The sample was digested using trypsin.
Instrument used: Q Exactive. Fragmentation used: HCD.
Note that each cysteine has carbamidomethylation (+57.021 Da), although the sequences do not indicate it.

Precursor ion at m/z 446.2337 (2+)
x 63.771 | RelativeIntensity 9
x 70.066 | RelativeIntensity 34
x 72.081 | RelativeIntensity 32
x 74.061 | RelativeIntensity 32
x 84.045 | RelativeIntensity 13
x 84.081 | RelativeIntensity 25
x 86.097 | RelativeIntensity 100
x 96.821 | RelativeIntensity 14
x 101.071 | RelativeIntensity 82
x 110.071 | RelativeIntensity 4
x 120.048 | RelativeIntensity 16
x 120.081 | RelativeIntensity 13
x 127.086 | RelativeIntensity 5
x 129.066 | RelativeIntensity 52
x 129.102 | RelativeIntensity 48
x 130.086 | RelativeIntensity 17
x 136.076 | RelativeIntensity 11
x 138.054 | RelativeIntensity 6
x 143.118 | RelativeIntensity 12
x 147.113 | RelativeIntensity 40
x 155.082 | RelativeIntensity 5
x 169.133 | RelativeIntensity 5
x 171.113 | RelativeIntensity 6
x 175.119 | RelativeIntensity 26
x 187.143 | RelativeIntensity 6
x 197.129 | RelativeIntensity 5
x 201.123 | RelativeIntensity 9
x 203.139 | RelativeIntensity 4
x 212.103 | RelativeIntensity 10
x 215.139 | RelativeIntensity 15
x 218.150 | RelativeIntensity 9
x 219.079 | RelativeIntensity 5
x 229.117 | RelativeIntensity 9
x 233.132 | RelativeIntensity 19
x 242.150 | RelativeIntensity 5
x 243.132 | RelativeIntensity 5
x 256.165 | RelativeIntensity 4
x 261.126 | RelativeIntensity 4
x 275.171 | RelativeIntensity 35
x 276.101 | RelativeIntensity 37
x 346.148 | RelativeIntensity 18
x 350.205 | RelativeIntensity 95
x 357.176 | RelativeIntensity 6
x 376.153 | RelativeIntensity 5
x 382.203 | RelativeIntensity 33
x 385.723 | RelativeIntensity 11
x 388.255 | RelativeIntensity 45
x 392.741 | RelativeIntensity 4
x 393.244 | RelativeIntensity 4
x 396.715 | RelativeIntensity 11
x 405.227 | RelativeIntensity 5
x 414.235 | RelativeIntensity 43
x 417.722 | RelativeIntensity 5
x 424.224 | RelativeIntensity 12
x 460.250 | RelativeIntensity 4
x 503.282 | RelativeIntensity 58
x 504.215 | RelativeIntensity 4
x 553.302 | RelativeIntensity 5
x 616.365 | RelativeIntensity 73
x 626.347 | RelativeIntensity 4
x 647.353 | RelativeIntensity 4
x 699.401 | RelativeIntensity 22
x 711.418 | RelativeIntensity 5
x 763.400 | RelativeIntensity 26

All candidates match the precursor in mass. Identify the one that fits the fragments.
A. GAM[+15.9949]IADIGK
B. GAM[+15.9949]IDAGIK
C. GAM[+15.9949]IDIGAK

(C)

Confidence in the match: 99%
Peak annotations: y1 +K = 147.11 | y2 +A = 218.15 | y3 +G = 275.17 | y4 +I = 388.26 | y5 +D = 503.28 | y6 +I = 616.37 | y7 +M[+15.9949] = 763.40 | y7++ = 382.20 | y8++ +A = 417.72 | b2 +GA = 129.07 | b3 +M[+15.9949] = 276.10 | b5 +ID = 504.22 | y1-H2O = 129.10 | y1-NH3 = 130.09 | y2-NH3 = 201.12 | y7-CH4SO = 699.40 | y7-CH4SO++ = 350.21 | y8-CH4SO++ = 385.72 | b3-CH4SO = 212.10 | a2 = 101.07 | parent-CH4SO++ = 414.24 | int IG-CO = 143.12 | int IG = 171.11 | int AM[+15.9949] = 219.08 | int ID = 229.12 | int M[+15.9949]I-CO = 233.13 | int IGA = 242.15 | int M[+15.9949]I = 261.13 | int DIGA = 357.18 | int M[+15.9949]ID = 376.15 | imm K-NH3 = 84.08 | imm L/I = 86.10